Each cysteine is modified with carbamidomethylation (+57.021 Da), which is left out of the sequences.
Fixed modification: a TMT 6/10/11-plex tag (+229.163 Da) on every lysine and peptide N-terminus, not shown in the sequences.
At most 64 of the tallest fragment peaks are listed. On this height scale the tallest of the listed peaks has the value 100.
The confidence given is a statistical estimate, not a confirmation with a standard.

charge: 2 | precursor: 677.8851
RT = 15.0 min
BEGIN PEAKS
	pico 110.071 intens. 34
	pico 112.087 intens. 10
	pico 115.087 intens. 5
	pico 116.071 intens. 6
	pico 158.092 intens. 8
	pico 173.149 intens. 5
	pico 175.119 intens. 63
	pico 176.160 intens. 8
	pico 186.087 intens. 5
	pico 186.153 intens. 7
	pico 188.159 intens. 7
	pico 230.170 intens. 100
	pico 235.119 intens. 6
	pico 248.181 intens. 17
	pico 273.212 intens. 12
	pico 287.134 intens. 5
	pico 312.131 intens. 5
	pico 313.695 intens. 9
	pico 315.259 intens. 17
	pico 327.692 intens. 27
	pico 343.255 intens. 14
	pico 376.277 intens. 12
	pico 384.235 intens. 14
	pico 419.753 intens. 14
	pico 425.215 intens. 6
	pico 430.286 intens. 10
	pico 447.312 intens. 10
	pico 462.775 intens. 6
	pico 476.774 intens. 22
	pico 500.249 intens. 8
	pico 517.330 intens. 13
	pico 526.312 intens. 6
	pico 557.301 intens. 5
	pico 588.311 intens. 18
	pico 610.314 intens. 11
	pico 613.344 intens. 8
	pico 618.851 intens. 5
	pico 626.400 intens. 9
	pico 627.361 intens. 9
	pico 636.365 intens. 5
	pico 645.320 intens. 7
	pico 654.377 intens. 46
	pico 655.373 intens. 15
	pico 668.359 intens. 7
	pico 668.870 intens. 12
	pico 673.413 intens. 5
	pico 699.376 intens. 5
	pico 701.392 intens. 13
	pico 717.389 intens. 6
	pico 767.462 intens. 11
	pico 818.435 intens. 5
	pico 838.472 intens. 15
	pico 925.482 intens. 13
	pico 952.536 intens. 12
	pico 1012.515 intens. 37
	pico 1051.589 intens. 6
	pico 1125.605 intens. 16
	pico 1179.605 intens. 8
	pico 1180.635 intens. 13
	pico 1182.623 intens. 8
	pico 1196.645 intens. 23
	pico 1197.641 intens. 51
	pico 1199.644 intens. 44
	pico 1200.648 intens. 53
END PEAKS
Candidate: LSSHIANVER
Confidence: confident
Modified residues: only the fixed ones
Elemental formula: C55[13C]4H100N17[15N]O18
Monoisotopic mass: 1353.7568 Da
Intensity explained: 50%
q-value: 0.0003
Precursor neutral mass: 1353.756 Da
Specificity: one end was not made by the enzyme
Peaks accounted for: 175.119 -> y(1) +R | 588.311 -> y(5) | 701.392 -> y(6) +I | 925.482 -> y(8) +SH | 1012.515 -> y(9) +S | 343.255 -> b(1) +L | 430.286 -> b(2) +S | 654.377 -> b(4) +SH | 767.462 -> b(5) +I | 384.235 -> b(5)^2 | 419.753 -> b(6)^2 +A | 952.536 -> b(7) +N | 476.774 -> b(7)^2 | 526.312 -> b(8)^2 +V | 158.092 -> y(1)-NH3 | 287.134 -> y(2)-NH3 | 500.249 -> y(4)-NH3 | 636.365 -> b(4)-H2O | 315.259 -> a(1) | 186.087 -> internal AN | 312.131 -> internal SSH | 425.215 -> internal SSHI | 110.071 -> imm. H | 112.087 -> imm. R-NH3 | 230.170 -> tag ion

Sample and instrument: Taxon: Homo sapiens. Proteolysis was carried out with trypsin. Peptides were fragmented with HCD and the spectra were recorded on Orbitrap Exploris 480.